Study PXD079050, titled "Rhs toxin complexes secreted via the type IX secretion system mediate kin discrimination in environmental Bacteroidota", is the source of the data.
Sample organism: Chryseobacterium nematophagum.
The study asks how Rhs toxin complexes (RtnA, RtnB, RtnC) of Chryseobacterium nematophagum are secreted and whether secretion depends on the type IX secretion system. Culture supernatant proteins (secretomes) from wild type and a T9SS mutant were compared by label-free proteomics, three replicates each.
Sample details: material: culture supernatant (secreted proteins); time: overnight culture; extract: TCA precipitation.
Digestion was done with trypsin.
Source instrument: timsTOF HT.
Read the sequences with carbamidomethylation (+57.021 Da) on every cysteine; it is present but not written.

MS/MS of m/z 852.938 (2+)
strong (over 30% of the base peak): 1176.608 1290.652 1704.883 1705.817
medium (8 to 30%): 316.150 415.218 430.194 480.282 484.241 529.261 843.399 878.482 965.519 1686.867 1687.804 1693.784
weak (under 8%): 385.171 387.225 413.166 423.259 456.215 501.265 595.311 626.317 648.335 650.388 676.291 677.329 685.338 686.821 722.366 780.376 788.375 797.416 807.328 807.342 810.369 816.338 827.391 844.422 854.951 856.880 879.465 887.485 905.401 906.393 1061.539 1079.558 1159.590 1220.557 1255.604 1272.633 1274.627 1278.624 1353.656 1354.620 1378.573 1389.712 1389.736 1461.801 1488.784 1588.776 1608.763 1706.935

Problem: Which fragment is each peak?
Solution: {"b3": 316.150, "a4": 387.225, "b4": 415.218, "y3": 423.259, "y4": 480.282, "a5": 501.265, "b5": 529.261, "b6": 626.317, "y6": 650.388, "b8-NH3": 810.369, "b8": 827.391, "p-NH3++": 844.422, "y8": 878.482, "y9": 965.519, "y10-H2O": 1061.539, "y10": 1079.558, "y11-NH3": 1159.590, "y11": 1176.608, "y12-H2O": 1272.633, "y12": 1290.652, "y13": 1389.712, "y14": 1488.784}

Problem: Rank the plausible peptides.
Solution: TDVVNPNSPMGLGYLK, probability 99%
Apparently also in the isolation window: ILVDDELVMEENER [z=2] - y5 676.291, b6 685.338, y6 807.328, y11 1378.573